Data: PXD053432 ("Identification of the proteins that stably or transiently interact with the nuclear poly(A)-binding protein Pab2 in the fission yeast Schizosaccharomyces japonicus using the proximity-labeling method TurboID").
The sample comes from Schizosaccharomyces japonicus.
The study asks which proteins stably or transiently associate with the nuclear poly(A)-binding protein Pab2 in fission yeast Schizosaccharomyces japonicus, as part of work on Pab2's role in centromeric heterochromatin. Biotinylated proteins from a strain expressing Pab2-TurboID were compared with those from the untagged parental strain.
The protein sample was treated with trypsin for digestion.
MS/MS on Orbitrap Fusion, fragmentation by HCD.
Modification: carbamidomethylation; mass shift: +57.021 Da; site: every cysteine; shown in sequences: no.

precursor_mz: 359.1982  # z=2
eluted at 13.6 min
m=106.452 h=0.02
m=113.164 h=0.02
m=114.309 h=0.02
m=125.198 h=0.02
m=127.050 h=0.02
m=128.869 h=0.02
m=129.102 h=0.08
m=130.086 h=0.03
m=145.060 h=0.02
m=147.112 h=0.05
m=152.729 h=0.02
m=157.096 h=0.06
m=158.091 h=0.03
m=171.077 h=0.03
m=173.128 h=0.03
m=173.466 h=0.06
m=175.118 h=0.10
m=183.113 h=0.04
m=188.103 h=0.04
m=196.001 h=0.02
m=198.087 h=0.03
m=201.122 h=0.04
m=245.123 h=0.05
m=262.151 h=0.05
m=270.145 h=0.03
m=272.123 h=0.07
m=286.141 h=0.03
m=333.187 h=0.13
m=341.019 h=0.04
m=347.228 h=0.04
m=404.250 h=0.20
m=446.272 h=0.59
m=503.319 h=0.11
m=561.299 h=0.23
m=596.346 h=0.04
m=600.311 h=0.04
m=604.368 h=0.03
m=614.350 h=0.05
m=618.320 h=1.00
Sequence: VGDLASR
Conf.: 99%
Modified residues: none | Chemical formula: C29H52N10O11 | Calculated monoisotopic mass: 716.3817 Da | Matched intensity: 70% | Bond coverage: 6 of 6 | Measured neutral mass: 716.382 Da
What each peak is: [(175.12, "y1"), (262.15, "y2"), (333.19, "y3"), (446.27, "y4"), (561.30, "y5"), (618.32, "y6"), (157.10, "b2"), (272.12, "b3"), (158.09, "y1-NH3"), (245.12, "y2-NH3"), (600.31, "y6-H2O"), (129.10, "a2"), (286.14, "int(GDL)")]